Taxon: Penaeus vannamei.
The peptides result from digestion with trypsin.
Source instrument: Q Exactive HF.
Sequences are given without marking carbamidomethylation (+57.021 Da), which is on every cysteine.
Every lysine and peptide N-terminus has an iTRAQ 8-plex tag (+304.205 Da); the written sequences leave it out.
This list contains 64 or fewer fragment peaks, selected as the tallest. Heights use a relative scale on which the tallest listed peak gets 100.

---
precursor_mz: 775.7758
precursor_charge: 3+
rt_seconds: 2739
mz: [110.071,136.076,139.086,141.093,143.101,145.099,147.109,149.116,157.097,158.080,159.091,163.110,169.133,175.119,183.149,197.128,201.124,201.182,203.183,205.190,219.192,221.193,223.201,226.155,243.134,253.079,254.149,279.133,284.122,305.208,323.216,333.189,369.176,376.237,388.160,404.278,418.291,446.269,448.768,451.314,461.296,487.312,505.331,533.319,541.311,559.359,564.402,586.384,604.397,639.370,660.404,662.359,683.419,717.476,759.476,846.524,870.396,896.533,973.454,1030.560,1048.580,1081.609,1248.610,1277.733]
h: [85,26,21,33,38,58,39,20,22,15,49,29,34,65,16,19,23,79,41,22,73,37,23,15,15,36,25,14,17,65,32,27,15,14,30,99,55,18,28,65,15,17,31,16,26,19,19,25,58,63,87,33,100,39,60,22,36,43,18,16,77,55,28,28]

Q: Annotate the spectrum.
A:
y_1	175.119
y_3	333.189
y_4	446.269
y_5	559.359
y_6	660.404
y_7	759.476
y_8	896.533
y_8^2	448.768
y_10	1081.609
y_10^2	541.311
y_12	1277.733
y_12^2	639.370
b_1	404.278
b_2	505.331
b_3	604.397
b_4	717.476
b_5	846.524
b_7	1048.580
b_2-H2O	487.312
b_3-H2O	586.384
b_7-H2O	1030.560
internal VG	157.097
internal PV-CO	169.133
internal PV	197.128
internal TV	201.124
internal LE	243.134
internal PVG	254.149
internal DPVG	369.176
Imm-H	110.071

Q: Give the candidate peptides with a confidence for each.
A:
* VTVLESDPVGQHVTLISAR	0.99